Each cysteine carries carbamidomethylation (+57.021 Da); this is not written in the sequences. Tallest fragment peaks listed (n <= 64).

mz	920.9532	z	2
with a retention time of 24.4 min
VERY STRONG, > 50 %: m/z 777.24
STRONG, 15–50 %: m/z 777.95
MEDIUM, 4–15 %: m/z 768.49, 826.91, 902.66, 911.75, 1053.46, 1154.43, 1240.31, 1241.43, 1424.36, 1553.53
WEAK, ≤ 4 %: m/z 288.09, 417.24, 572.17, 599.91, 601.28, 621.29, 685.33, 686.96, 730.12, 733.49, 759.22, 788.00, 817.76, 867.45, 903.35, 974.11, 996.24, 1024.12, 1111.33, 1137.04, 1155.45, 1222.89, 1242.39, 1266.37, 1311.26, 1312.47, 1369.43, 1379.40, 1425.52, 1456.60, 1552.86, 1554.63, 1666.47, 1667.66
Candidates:
1. GMVPSGASTGEHEAIELR (99%)
PTMs: none | Precursor error: +7.2 ppm | Share of listed intensity explained: 75% | Cleavages seen: 11 of 17 | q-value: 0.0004 | From protein: Enolase (eno, A0A2T5IN80) | Residues: 35-52 | Taxon: Trichococcus patagoniensis | Stretches of unproven order: G1-M2, V3-S5, G10-E11, E16-R18
Matched peaks: 417.24 [y3]; 601.28 [y5]; 685.33 [y13++]; 730.12 [y6]; 768.49 [y15-H2O++ or b16-H2O++]; 777.24 [y15++ or b16++]; 826.91 [y16++]; 867.45 [y7]; 911.75 [precursor-H2O++]; 1053.46 [y9]; 1111.33 [b12]; 1154.43 [y10]; 1155.45 [y10 13C]; 1240.31 [b13]; 1241.43 [y11]; 1242.39 [y11 13C]; 1311.26 [b14]; 1312.47 [y12]; 1369.43 [y13]; 1424.36 [b15]; 1425.52 [b15 13C]; 1553.53 [y15 or b16]

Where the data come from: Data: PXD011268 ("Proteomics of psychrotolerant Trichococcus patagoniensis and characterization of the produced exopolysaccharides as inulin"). Sample source (organism): Trichococcus patagoniensis. Sample details: strain: DSM 18806T; material: cells; treatment: growth at 0 °C; extract: French press lysate, in-gel tryptic digest; fraction: gel slice b. Digest: trypsin. The instrument in this experiment was LTQ Orbitrap; ions were fragmented by CID. Low-resolution MS/MS; allow 0.5 m/z on fragment masses.